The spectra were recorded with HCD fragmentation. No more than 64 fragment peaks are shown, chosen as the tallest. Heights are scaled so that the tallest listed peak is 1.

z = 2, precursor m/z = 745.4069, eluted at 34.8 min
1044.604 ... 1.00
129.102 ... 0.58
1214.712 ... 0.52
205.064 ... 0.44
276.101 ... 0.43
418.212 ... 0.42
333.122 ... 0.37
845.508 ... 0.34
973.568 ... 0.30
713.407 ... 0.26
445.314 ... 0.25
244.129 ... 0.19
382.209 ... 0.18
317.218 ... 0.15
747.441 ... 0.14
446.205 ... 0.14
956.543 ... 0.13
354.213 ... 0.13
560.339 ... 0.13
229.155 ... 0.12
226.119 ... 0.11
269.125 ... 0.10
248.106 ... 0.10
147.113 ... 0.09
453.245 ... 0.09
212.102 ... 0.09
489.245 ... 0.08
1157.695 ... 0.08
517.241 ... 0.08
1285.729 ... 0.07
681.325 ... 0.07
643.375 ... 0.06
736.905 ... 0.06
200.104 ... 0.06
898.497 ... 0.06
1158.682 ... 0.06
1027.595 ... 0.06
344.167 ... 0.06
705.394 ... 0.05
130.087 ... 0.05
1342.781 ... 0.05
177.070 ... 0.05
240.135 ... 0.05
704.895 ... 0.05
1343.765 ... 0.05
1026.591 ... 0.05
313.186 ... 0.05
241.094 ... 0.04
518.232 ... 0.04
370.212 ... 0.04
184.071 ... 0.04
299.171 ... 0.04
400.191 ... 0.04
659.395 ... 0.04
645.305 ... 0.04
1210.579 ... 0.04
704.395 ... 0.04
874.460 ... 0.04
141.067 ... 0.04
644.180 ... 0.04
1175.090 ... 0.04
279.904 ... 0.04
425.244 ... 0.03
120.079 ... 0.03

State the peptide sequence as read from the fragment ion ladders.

With a charge of 2+, the precursor at m/z 745.4069 amounts to 1488.799 Da as a neutral molecule.

y ions: C-terminus first, starting mass water plus a proton (19.018):
y1 147.113: +128.095 = K
y3 317.218: +170.105 = a mass that would fit A + V, or G + L/I
y4 445.314: +128.096 = K
y5 560.339: +115.025 = D
y(n) 845.508: +285.169 = an unread stretch
y(n) 973.568: +128.060 = Q
y(n) 1044.604: +71.036 = A
y(n) 1157.695: +113.091 = L/I
y(n) 1214.712: +57.017 = G
y(n) 1342.781: +128.069 = a mass that would fit Q, or A + G
From the end of the y ladder to the whole peptide (MH+): 147.03 = M(+15.99)

The b ions, taken from the N-terminus, build up from a proton (1.007):
b2 205.064: +204.057 = a mass that would fit G + M(+15.99)
b3 276.101: +71.037 = A
b4 333.122: +57.021 = G
b5 446.205: +113.083 = L/I
b6 517.241: +71.036 = A
b7 645.305: +128.064 = Q

Across the two ladders, b 205.064 to the complement of y 1342.781: 57.03 = G

Putting the steps together: M[Oxidation]GAGLAQ<gap 285.169>DK<gap 170.105>K. This is not a full sequence. L = Leu or Ile.

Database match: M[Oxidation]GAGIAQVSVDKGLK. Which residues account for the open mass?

VSV weighs 285.169, for the gap of 285.169.
GL weighs 170.106, for the gap of 170.105.
Peptide mass: 1488.797 Da (calculated).

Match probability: 0.99
Ions assigned: 147.113 y1+ | 317.218 y3+ | 445.314 y4+ | 560.339 y5+ | 845.508 y8+ | 973.568 y9+ | 1044.604 y10+ | 1157.695 y11+ | 1214.712 y12+ | 643.375 y13++ | 1342.781 y14+ | 205.064 b2+ | 276.101 b3+ | 333.122 b4+ | 446.205 b5+ | 517.241 b6+ | 645.305 b7+ | 129.102 y1-H2O+ | 130.087 y1-NH3+ | 956.543 y9-NH3+ | 1026.591 y10-H2O+ | 141.067 b2-CH4SO+ | 212.102 b3-CH4SO+ | 269.125 b4-CH4SO+ | 382.209 b5-CH4SO+ | 453.245 b6-CH4SO+ | 177.070 a2+ | 248.106 a3+ | 418.212 a5+ | 713.407 prec-CH4SO++ | 200.104 internal AQ | 244.129 internal DK | 299.171 internal AQV | 313.186 internal IAQ | 1027.595 y10-H2O+ isotope